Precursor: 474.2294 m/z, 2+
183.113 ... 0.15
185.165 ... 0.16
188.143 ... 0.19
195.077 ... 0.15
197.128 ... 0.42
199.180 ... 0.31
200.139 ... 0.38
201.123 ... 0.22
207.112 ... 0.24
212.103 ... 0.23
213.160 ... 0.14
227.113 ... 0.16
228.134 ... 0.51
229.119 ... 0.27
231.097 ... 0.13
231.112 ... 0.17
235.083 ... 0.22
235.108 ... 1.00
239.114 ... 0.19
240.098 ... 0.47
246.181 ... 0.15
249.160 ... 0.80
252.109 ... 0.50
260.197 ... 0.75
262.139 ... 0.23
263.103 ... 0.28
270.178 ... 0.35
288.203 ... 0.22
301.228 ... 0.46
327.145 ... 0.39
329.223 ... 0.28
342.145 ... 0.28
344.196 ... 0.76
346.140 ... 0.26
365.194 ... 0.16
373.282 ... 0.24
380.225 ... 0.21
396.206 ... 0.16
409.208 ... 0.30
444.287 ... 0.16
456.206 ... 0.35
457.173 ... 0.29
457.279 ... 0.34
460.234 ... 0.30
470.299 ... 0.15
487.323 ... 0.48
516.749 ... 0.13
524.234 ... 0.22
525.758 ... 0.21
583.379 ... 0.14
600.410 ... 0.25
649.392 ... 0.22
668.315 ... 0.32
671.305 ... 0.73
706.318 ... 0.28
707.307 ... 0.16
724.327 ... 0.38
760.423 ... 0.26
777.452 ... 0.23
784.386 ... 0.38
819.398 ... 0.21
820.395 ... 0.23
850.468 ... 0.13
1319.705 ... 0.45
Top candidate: YLFDFDK - confident
Mods: none | Error: +0.6 ppm | Share of listed intensity explained: 14% | Cleavages seen: 5 of 6 | Taxon: Saccharomyces cerevisiae
Peak annotations:
183.113 ... 0.15 <unassigned>
185.165 ... 0.16 <unassigned>
188.143 ... 0.19 <unassigned>
195.077 ... 0.15 <unassigned>
197.128 ... 0.42 <unassigned>
199.180 ... 0.31 <unassigned>
200.139 ... 0.38 <unassigned>
201.123 ... 0.22 <unassigned>
207.112 ... 0.24 <unassigned>
212.103 ... 0.23 <unassigned>
213.160 ... 0.14 <unassigned>
227.113 ... 0.16 <unassigned>
228.134 ... 0.51 <unassigned>
229.119 ... 0.27 <unassigned>
231.097 ... 0.13 <unassigned>
231.112 ... 0.17 <unassigned>
235.083 ... 0.22 <unassigned>
235.108 ... 1.00 <unassigned>
239.114 ... 0.19 <unassigned>
240.098 ... 0.47 <unassigned>
246.181 ... 0.15 <unassigned>
249.160 ... 0.80 <a2>
252.109 ... 0.50 <unassigned>
260.197 ... 0.75 <unassigned>
262.139 ... 0.23 <y2>
263.103 ... 0.28 <unassigned>
270.178 ... 0.35 <unassigned>
288.203 ... 0.22 <unassigned>
301.228 ... 0.46 <unassigned>
327.145 ... 0.39 <unassigned>
329.223 ... 0.28 <unassigned>
342.145 ... 0.28 <unassigned>
344.196 ... 0.76 <unassigned>
346.140 ... 0.26 <unassigned>
365.194 ... 0.16 <unassigned>
373.282 ... 0.24 <unassigned>
380.225 ... 0.21 <unassigned>
396.206 ... 0.16 <unassigned>
409.208 ... 0.30 <y3>
444.287 ... 0.16 <unassigned>
456.206 ... 0.35 <unassigned>
457.173 ... 0.29 <unassigned>
457.279 ... 0.34 <unassigned>
460.234 ... 0.30 <unassigned>
470.299 ... 0.15 <unassigned>
487.323 ... 0.48 <unassigned>
516.749 ... 0.13 <unassigned>
524.234 ... 0.22 <y4>
525.758 ... 0.21 <unassigned>
583.379 ... 0.14 <unassigned>
600.410 ... 0.25 <unassigned>
649.392 ... 0.22 <unassigned>
668.315 ... 0.32 <unassigned>
671.305 ... 0.73 <y5>
706.318 ... 0.28 <unassigned>
707.307 ... 0.16 <unassigned>
724.327 ... 0.38 <unassigned>
760.423 ... 0.26 <unassigned>
777.452 ... 0.23 <unassigned>
784.386 ... 0.38 <y6>
819.398 ... 0.21 <unassigned>
820.395 ... 0.23 <unassigned>
850.468 ... 0.13 <unassigned>
1319.705 ... 0.45 <unassigned>

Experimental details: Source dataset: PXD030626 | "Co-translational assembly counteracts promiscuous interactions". Source organism: Saccharomyces cerevisiae. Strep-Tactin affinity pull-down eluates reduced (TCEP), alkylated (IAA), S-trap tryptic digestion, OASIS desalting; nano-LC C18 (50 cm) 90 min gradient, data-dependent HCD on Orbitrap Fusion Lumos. The sample: material: affinity pull-down eluate. The digesting enzyme was trypsin. Instrument used: Orbitrap Fusion Lumos. Fragment peaks have been charge-reduced to 1+ wherever their charge could be determined.